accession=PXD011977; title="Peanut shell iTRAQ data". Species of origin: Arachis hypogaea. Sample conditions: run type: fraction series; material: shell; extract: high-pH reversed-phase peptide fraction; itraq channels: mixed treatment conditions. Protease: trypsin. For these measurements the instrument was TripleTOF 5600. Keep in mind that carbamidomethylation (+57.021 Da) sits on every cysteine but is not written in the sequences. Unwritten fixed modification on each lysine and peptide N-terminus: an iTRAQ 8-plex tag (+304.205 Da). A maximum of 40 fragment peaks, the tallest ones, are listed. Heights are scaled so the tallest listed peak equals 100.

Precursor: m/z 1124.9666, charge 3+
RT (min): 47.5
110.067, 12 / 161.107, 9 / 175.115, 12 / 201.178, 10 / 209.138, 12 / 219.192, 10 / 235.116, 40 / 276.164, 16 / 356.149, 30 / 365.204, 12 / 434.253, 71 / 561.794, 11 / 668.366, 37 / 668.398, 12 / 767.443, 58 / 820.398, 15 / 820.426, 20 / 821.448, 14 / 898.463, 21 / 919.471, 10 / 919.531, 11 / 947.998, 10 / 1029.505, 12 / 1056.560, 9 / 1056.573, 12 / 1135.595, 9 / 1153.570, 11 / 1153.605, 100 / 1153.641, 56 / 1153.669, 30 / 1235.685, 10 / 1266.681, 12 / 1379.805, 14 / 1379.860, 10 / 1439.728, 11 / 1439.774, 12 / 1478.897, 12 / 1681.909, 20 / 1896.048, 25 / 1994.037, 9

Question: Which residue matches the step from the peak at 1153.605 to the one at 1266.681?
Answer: They sit 113.076 apart, and that matches leucine or isoleucine (L/I) (residue mass 113.084).

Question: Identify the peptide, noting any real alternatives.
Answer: EPHVPEELFGLENVVLLPHVGSATVETR
Estimated confidence: 0.99

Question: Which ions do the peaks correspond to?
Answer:
276.164	y2+
820.426	y8+
919.471	y9+
1056.560	y10+
1153.605	y11+
1266.681	y12+
434.253	b1+
668.366	b3+
767.443	b4+
561.794	b7++
1439.728	b10+
898.463	b13++
947.998	b14++
1994.037	b15+
1135.595	y11-H2O+

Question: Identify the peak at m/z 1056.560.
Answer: m/z 1056.560 = y10+; the last 10 residues (HVGSATVETR), charge 1+.

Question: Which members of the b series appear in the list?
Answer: b1, b3, b4, b7, b10, b13, b14 and b15.

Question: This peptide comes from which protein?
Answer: glyoxylate reductase (NADP(+)) (Ahy_B09g094879, A0A444XCB6), residues 261 to 288; the same sequence is also encoded elsewhere (other genes: 1).